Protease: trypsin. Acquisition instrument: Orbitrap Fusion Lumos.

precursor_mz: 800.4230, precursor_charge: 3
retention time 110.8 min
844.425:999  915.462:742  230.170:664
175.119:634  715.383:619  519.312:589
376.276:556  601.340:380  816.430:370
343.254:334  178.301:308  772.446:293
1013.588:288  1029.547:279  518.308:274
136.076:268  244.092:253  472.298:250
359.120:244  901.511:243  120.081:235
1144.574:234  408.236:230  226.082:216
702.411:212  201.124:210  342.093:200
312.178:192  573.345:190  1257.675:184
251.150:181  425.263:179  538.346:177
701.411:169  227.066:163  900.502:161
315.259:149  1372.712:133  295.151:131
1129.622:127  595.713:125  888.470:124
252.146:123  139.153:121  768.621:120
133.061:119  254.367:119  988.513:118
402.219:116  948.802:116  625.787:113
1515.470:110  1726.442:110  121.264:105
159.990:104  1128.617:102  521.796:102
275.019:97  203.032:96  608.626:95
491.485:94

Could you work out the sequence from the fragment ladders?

The precursor is at m/z 800.4230, its charge is 3+, and its neutral mass is 2398.247 Da.

y series (read from the C-terminus; start 19.018, water plus a proton):
y1 175.119: +156.101 = R
y2 312.178: +137.059 = H
y3 425.263: +113.085 = L/I
y4 538.346: +113.083 = L/I
y5 701.411: +163.065 = Y
y6 772.446: +71.035 = A
y7 900.502: +128.056 = Q
y8 1013.588: +113.086 = L/I
y9 1128.617: +115.029 = D
From the end of the y ladder to the whole peptide (MH+): 1270.64 = unidentified residues

b ladder as read from the N-terminus, with a proton (1.007) as the base:
b1 343.254: +342.247 = L/I with the terminal +229.16
b2 472.298: +129.044 = E
b3 601.340: +129.042 = E
b4 715.383: +114.043 = N
b5 844.425: +129.042 = E
b6 915.462: +71.037 = A

Joining the ladders at b 915.462 and y 1128.617: 356.18 = unidentified residues

Combined: (tmt)-LEENEA[356.18]DLQAYLLHR. These steps give only the mass of each gap. Each L may be isoleucine.

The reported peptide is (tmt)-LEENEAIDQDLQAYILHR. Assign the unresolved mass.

356.18 = IDQ (calculated 356.170)
Total: 2398.233 Da calculated, 2398.247 Da from the precursor.

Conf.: very high, 99%
Marked peaks:
m/z 844.43: b5
m/z 915.46: b6
m/z 230.17: whole tag
m/z 175.12: y1
m/z 715.38: b4
m/z 601.34: b3
m/z 816.43: a5
m/z 343.25: b1
m/z 772.45: y6
m/z 1013.59: y8
m/z 136.08: imm(Y)
m/z 244.09: int. EN
m/z 472.30: b2
m/z 359.12: int. DQD
m/z 408.24: y3-NH3
m/z 226.08: int. EN-H2O
m/z 312.18: y2
m/z 573.35: a3
m/z 251.15: int. LH
m/z 425.26: y3
m/z 538.35: y4
m/z 701.41: y5
m/z 900.50: y7
m/z 315.26: a1
m/z 295.15: y2-NH3
m/z 1129.62: y9 iso1
m/z 1128.62: y9